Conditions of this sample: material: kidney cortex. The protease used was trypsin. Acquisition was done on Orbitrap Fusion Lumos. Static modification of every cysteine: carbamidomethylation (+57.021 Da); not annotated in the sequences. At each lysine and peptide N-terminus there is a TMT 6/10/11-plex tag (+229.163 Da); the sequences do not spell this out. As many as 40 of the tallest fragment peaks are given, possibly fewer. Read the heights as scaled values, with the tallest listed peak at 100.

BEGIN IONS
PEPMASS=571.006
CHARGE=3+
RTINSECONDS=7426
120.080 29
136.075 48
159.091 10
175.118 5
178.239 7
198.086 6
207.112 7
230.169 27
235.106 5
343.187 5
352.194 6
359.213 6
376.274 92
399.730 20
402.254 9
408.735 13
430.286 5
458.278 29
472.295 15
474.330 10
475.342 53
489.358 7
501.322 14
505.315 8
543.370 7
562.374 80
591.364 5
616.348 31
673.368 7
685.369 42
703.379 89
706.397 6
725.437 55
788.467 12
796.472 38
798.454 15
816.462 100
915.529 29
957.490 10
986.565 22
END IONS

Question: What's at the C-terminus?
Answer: That is lysine (K).

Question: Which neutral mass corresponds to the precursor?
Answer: That works out to 1709.996 Da: (m/z − 1.00728) × 3.

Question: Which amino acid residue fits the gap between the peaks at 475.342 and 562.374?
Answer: It works out to 87.032, which fits serine (S) (residue mass 87.032).

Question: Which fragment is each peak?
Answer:
- 376.274: y1+
- 475.342: y2+
- 562.374: y3+
- 725.437: y4+
- 796.472: y5+
- 402.254: b2+
- 501.322: b3+
- 616.348: b4+
- 703.379: b5+
- 816.462: b6+
- 915.529: b7+
- 986.565: b8+
- 685.369: b5-H2O+
- 798.454: b6-H2O+
- 788.467: a6+
- 207.112: internal AY-CO
- 235.106: internal AY
- 136.075: imm(Y)
- 230.169: whole tag

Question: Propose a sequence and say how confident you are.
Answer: TAVDSLVAYSVK (99%)

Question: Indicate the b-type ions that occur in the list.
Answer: b2, b3, b4, b5, b6, b7 and b8.